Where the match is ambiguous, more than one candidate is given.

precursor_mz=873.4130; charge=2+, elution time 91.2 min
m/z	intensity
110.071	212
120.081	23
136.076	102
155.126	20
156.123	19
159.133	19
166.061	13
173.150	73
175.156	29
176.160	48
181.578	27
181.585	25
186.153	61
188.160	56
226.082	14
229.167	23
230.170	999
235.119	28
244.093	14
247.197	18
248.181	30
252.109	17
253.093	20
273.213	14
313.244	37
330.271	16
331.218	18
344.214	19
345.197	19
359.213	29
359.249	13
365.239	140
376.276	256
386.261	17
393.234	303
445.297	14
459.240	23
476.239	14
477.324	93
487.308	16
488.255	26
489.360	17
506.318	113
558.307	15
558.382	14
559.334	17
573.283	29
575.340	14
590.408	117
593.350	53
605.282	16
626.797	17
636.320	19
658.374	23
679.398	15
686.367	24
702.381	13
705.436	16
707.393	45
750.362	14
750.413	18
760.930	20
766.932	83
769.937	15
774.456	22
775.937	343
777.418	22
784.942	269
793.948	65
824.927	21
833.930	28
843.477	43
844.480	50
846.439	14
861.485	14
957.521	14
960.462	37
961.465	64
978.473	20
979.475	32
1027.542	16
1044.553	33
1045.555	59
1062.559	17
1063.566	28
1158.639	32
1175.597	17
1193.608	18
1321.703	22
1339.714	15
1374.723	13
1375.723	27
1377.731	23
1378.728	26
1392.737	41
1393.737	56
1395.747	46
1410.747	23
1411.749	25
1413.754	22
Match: (tmt)-YISNS(ph)S(ph)DLTK(tmt) - strong, 95%
Modifications: a TMT 6/10/11-plex tag on the N-terminus, phosphorylation on S5, phosphorylation on S6 and a TMT 6/10/11-plex tag on K10
Elemental formula: C64[13C]8H120N14[15N]2O29P2
Error: +1.3 ppm
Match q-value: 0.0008
Source protein: Protein kinase, putative (PF3D7_0926100, Q8I2P8)
Residues: 2737-2746
Taxon: Plasmodium falciparum
Measured neutral mass: 1744.811 Da
Order not fixed by the main ion series: none
Ion assignments: 376.276 y(1); 477.324 y(2); 590.408 y(3); 705.436 y(4); 393.234 b(1); 506.318 b(2); 593.350 b(3); 707.393 b(4); 359.249 y(1)-NH3; 774.456 y(5)-H3PO4; 575.340 b(3)-H2O; 365.239 a(1); 679.398 a(4); 136.076 imm(Y); 230.170 intact tag

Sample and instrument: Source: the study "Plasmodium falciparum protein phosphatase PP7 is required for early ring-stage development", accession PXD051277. Species sampled: Plasmodium falciparum 3D7. Conditions of this sample: strain: 3D7 DiCre PP7-HA:loxP; material: schizonts (saponin-lysed parasite pellet); medium: RPMI 1640 with Albumax II in human erythrocytes; extract: SMOAC phosphopeptide enrichment, basic reversed-phase fractionation; tmt channels: vehicle (DMSO) vs rapamycin-induced PP7 disruption, 5 each; fraction: fraction 4. The digest was prepared with trypsin. Peptides were fragmented with HCD and the spectra were recorded on Orbitrap Eclipse.